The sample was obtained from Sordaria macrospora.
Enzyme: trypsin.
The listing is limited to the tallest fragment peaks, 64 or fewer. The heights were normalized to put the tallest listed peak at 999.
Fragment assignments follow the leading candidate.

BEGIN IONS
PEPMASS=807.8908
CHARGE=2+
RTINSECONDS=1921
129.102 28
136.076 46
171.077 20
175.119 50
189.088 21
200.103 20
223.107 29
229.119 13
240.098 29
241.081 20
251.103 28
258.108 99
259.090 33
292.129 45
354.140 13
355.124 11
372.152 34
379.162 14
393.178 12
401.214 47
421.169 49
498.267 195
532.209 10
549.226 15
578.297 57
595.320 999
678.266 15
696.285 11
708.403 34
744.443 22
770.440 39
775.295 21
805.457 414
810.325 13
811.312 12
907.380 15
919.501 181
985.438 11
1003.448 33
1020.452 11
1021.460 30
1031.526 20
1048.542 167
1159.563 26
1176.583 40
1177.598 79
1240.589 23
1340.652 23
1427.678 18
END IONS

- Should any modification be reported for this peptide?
  No, none.

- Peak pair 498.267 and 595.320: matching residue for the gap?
  Taking the difference yields 97.053, in agreement with proline (P), residue mass 97.053.

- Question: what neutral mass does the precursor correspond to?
  Result 1613.767 Da; calc: (m/z − 1.00728) × 2.

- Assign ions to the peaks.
    175.119 y1
  401.214 y3
  498.267 y4
  595.320 y5
  708.403 y6
  805.457 y7
  919.501 y8
  1048.542 y9
  189.088 b2
  696.285 b6
  810.325 b7
  907.380 b8
  578.297 y5-NH3
  1159.563 y10-NH3
  171.077 b2-H2O
  258.108 b3-H2O
  421.169 b4-H2O
  549.226 b5-H2O
  678.266 b6-H2O
  223.107 int SY-CO
  251.103 int SY
  292.129 int YQ
  354.140 int QEN-H2O
  372.152 int QEN
  379.162 int SYQ
  136.076 imm. Y

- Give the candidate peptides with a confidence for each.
  STSYQENPLPPPER
Estimated confidence: high, 99%
Other candidates: none found

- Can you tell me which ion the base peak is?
  m/z 595.320 represents y5, namely the last 5 residues (PPPER), charge 1+.